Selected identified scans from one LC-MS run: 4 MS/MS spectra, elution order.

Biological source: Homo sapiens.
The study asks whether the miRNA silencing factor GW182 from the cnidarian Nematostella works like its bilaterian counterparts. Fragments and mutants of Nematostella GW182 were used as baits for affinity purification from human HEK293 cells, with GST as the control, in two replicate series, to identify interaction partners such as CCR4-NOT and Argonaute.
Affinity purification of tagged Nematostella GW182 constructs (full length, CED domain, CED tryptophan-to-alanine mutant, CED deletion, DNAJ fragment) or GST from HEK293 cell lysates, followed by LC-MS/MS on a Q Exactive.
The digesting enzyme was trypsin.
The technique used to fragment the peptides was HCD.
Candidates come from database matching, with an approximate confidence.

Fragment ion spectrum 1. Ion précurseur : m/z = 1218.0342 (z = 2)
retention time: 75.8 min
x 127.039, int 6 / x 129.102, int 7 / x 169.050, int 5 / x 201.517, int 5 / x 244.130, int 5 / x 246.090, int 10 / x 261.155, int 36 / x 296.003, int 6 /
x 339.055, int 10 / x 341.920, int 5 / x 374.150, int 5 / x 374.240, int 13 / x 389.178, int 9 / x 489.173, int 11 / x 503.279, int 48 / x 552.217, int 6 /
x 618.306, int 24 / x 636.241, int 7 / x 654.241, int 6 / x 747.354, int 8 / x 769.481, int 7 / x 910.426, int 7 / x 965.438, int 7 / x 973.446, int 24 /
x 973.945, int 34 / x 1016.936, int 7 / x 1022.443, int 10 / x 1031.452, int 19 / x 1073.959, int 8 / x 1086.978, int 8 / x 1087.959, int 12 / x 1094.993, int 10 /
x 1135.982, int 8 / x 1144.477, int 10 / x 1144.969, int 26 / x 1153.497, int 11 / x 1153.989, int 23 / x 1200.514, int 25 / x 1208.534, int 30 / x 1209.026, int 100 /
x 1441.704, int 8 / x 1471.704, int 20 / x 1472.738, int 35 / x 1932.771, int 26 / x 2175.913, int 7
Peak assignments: parent-NH3²⁺ (1209.026) | y4 (503.279) | y2 (261.155) | y15²⁺+i (973.945) | parent-H2O²⁺ (1208.534) | b18²⁺+i (1144.969) | y5 (618.306) | y15²⁺ (973.446) | y11 (1471.704) | y3 (374.240) | b4 (489.173) | b2 (246.090) | b18²⁺ (1144.477) | y16-NH3²⁺ (1022.443) | y17²⁺ (1094.993) | b18-NH3²⁺ (1135.982) | y6 (747.354) | y1-H2O (129.102) | y7 (910.426) | b3 (374.150) | y2-NH3 (244.130)
Sequence: NMQDMVEDYRNKYEDEINK picked at isotope +1 85%
Mods: none
Chemical formula: C101H156N28O38S2
Share of listed intensity explained: 63%
Taxon: Homo sapiens
Observed mass: 2434.054 Da (M+1 peak)
Residues whose order the peaks leave open: N1-M2, M5-D8, Y9-K12

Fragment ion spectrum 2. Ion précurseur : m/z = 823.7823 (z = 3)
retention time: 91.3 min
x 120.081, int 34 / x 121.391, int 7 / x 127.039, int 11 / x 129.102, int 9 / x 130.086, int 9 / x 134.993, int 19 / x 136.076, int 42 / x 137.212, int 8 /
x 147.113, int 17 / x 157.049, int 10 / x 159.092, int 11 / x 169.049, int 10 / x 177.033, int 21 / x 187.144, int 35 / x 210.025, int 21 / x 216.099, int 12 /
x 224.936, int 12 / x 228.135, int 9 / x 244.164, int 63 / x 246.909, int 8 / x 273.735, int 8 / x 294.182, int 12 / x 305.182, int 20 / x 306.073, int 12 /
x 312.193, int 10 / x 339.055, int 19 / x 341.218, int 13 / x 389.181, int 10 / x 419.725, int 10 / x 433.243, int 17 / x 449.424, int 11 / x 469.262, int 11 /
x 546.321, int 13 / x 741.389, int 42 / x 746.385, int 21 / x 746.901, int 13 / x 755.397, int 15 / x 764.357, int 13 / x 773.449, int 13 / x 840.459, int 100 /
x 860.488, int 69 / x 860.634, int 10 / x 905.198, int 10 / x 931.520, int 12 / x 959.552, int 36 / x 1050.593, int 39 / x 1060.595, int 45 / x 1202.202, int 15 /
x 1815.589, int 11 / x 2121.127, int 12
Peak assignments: b8 (840.459) | y8 (860.488) | y10 (1060.595) | b7 (741.389) | b10 (1050.593) | y9 (959.552) | b14-H2O²⁺ (746.385) | y3 (305.182) | y4 (433.243) | y1 (147.113) | b14²⁺ (755.397) | int(QVL) (341.218) | y5 (546.321) | y7 (773.449) | int(SQ) (216.099) | int(PLT-H2O) (294.182) | b9²⁺ (469.262) | int(PLT) (312.193) | y1-NH3 (130.086) | int(QV) (228.135) | y1-H2O (129.102)
Sequence: VALRGEDVPLTEQTVSQVLQSAK picked at isotope +1 90%
Mods: none
Chemical formula: C106H182N30O37
Share of listed intensity explained: 53%
Taxon: Homo sapiens
Observed mass: 2468.325 Da (M+1 peak)
Residues whose order the peaks leave open: V1-D7, T11-Q13, Q17-V18, S21-A22

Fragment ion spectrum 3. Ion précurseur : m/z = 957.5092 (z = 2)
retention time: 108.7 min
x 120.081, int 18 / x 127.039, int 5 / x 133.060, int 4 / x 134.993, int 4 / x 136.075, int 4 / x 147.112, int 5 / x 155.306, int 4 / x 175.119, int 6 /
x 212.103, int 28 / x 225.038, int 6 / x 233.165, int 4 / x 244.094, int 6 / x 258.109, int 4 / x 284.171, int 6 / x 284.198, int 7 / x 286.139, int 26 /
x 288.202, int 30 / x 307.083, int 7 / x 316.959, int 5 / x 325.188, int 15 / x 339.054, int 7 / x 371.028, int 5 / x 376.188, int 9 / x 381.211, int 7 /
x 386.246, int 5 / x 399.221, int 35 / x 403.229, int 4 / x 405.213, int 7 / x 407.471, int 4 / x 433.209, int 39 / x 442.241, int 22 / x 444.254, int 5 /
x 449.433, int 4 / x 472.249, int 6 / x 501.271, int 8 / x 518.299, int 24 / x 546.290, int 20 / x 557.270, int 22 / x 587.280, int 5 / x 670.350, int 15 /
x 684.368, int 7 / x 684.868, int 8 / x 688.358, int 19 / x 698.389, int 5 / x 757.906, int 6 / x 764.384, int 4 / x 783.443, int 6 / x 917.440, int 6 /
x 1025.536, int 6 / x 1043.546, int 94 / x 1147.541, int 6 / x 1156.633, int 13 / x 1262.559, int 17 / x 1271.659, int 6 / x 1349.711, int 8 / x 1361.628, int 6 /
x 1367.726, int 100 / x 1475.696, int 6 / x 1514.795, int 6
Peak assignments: y12 (1367.726) | y9 (1043.546) | int(GLDF) (433.209) | b4 (399.221) | int(PN) (212.103) | int(GLD) (286.139) | a5 (518.299) | y4 (442.241) | y5 (557.270) | b5 (546.290) | imm. F (120.081) | int(PNL) (325.188) | y6 (670.350) | y10 (1156.633) | int(LDF) (376.188) | y12²⁺+i (684.868) | y12-H2O (1349.711) | y12²⁺ (684.368) | b4-H2O (381.211) | b3 (284.198) | y9-H2O (1025.536) | y13 (1514.795) | y13²⁺ (757.906) | y2 (284.171) | y7 (783.443) | int(PNLPYL) (698.389) | y1 (147.112) | imm. Y (136.075)
Sequence: LGLDFPNLPYLIDGTHK picked at isotope +1 90%
Mods: none
Chemical formula: C90H137N21O25
Share of listed intensity explained: 72%
Taxon: Homo sapiens
Observed mass: 1913.004 Da (M+1 peak)
Residues whose order the peaks leave open: L1-L3, P6-N7, P9-Y10, G14-T15

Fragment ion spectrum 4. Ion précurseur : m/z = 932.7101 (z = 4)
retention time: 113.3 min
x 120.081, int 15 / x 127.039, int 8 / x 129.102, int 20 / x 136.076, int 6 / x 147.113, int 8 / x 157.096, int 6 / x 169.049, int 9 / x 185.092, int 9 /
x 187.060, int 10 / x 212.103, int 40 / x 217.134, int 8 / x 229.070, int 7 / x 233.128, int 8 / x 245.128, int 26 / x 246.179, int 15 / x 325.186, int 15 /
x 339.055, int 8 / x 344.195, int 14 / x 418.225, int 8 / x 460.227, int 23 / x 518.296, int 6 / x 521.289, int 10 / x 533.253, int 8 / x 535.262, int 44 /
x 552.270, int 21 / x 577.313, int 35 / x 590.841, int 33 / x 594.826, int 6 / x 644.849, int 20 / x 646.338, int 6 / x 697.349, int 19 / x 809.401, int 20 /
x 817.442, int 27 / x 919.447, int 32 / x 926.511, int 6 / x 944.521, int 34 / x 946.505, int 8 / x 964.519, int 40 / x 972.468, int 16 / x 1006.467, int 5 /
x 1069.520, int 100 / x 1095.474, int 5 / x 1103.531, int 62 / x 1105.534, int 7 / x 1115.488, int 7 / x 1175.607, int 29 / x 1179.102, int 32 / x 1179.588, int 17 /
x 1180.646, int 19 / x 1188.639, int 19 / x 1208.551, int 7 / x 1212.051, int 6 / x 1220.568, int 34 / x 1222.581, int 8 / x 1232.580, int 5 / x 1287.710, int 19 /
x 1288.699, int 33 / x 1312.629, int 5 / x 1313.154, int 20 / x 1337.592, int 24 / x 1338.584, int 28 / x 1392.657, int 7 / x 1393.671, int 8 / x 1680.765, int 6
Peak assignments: y9 (1103.531) | y4 (577.313) | y21²⁺ (1220.568) | b9 (944.521) | y7 (919.447) | y7²⁺ (460.227) | y9²⁺ (552.270) | y1-H2O (129.102) | b11 (1188.639) | b12 (1287.710) | imm. F (120.081) | int(VPF) (344.195) | b10²⁺ (521.289) | y1 (147.113) | y19²⁺ (1115.488) | b9-H2O (926.511) | b11²⁺ (594.826) | imm. Y (136.076) | y21-NH3²⁺ (1212.051) | y10 (1232.580)
Sequence: KIGYNPATVPFVPISGWHGDNMLEPSPNMPWFK picked at isotope +1 90%
Mods: none
Chemical formula: C175H252N42O45S2
Share of listed intensity explained: 33%
Taxon: Homo sapiens
Observed mass: 3726.811 Da (M+1 peak)
Residues whose order the peaks leave open: K1-V9, P13-I14, S15-L23, P25-S26, P27-M29, P30-F32